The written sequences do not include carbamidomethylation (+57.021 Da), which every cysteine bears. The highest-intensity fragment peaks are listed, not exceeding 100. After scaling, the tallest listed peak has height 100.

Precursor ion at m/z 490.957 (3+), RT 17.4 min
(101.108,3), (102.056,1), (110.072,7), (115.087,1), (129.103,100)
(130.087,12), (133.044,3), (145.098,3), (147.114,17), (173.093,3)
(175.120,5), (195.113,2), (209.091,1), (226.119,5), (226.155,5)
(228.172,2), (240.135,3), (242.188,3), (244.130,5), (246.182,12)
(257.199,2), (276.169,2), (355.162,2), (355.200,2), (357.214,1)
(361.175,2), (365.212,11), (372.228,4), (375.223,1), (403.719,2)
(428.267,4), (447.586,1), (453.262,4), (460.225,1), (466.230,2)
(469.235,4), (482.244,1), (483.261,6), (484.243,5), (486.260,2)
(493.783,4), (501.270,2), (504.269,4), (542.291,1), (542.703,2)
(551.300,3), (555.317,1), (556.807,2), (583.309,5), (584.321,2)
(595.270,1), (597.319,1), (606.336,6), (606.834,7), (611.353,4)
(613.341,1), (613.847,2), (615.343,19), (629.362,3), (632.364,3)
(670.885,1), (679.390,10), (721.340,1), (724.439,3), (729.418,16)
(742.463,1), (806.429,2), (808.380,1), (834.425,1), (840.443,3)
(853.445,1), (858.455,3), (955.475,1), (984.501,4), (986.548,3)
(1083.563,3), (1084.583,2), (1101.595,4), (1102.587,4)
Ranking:
1. IKKDKEPKEEVK	0.99
Modified residues: none; Intensity explained: 71%; Backbone bonds with an ion: 11 of 11; Protein's organism: Homo sapiens; Measured neutral mass: 1469.849 Da; Order not fixed by the main ion series: none
Identified fragments:
ion	m/z
y1-H2O	129.103
y10++	615.343
y1	147.114
y6	729.418
y1-NH3	130.087
y2	246.182
y6++	365.212
y11++	679.390
y10-NH3++	606.834
y10-H2O++	606.336
internal-EPKE	484.243
internal-PKEEV	583.309
y11+++	453.262
internal-KKD	372.228
y8++	493.783
y4	504.269
y5	632.364
y9++	551.300
immonium K	101.108
y7-H2O	840.443
y9-H2O	1083.563
y8	986.548
b2	242.188
y7	858.455
b6-H2O	724.439
internal-KEP	355.200
internal-KDKE	501.270
y2-H2O	228.172
y4-H2O	486.260
b10++	613.341
immonium E	102.056
y11-NH3++	670.885
y3	375.223
y9-H2O++	542.291
y3-H2O	357.214

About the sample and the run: This one is from Homo sapiens. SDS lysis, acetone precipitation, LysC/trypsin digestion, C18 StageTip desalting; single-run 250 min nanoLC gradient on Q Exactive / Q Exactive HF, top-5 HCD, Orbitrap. Sample details: material: cell line; strain: IOSE397. enzyme=trypsin. The spectra were recorded with HCD fragmentation.